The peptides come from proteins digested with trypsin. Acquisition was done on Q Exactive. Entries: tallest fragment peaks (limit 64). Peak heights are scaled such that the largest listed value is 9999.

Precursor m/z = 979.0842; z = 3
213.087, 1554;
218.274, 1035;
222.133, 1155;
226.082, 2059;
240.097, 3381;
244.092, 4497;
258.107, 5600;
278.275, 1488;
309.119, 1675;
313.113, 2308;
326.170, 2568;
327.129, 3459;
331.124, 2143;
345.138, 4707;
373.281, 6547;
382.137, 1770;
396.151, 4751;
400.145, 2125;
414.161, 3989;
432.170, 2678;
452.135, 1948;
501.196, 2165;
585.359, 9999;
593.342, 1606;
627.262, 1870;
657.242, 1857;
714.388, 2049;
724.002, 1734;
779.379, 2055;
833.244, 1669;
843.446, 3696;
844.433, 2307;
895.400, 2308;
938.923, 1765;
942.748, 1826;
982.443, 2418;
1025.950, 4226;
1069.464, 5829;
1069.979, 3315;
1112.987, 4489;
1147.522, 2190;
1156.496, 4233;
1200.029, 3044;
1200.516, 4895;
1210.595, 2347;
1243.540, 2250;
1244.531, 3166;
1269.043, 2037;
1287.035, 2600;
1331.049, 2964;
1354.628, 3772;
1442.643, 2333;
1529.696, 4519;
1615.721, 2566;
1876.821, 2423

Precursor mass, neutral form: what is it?
2934.231 Da, obtained as 3 × (m/z − 1.00728).

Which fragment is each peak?
585.359  y5
373.281  y3
1069.464  y21²⁺
258.107  b3-H2O
396.151  internal EHE
345.138  b4-H2O
1112.987  y22²⁺
1156.496  y23²⁺
1025.950  y20²⁺
1354.628  y12
843.446  y7
1200.029  y24²⁺
432.170  b5-H2O
1287.035  y26²⁺
326.170  internal PDL
1615.721  y15
1876.821  y18
982.443  y19²⁺
1210.595  y10
895.400  y17²⁺
1243.540  y25²⁺
938.923  y18²⁺
213.087  internal PD

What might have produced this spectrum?
  SSTSSSSSSSSSSSSSSSSGTEHEEPDLLK - almost certain

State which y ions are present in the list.
y3, y5, y7, y10, y12, y15, y17, y18, y19, y20, y21, y22, y23, y24, y25 and y26.